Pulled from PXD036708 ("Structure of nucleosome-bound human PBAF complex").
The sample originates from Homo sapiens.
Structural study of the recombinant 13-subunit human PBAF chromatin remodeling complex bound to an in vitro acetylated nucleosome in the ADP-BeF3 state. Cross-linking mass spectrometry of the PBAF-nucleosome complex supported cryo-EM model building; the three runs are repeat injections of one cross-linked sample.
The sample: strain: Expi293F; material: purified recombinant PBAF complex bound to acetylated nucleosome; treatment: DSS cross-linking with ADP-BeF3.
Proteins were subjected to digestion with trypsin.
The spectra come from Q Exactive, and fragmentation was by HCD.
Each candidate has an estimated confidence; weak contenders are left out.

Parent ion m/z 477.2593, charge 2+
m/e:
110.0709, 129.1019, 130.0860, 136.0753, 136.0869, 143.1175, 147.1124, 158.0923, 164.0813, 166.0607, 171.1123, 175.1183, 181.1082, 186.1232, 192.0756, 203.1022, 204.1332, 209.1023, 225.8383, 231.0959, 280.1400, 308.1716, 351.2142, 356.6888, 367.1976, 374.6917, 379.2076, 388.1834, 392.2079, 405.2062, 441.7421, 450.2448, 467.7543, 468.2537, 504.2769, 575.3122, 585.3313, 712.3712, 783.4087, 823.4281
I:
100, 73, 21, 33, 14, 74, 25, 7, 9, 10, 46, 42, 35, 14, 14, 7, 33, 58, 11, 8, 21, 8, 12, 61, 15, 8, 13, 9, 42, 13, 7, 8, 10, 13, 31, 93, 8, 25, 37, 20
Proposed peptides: {"AVAHAVTER": "confident, 99%"}
PTMs: none; Molecular formula: C40H68N14O13; Backbone bonds with an ion: 7 of 8; Protein: SWI/SNF-related matrix-associated actin-dependent regulator of chromatin subfamily A member 4 (SMARCA4, P51532); Protein positions: 733-741; Protein's organism: Homo sapiens; Neutral mass: 952.504 Da; Peptide ends: one end was not made by the enzyme
Fragment matches: 110.0709 (imm. H) | 143.1175 (a2) | 158.0923 (y1-NH3) | 171.1123 (b2) | 175.1183 (y1) | 181.1082 (AH-CO internal) | 203.1022 (TE-CO internal) | 209.1023 (AH internal) | 231.0959 (TE internal) | 280.1400 (AHA internal) | 308.1716 (VAH internal) | 351.2142 (a4) | 356.6888 (y6 2+) | 379.2076 (b4) | 388.1834 (y3-NH3) | 392.2079 (y7 2+) | 405.2062 (y3) | 441.7421 (y8 2+) | 450.2448 (b5) | 468.2537 (precursor-H2O 2+) | 504.2769 (y4) | 575.3122 (y5) | 712.3712 (y6) | 783.4087 (y7)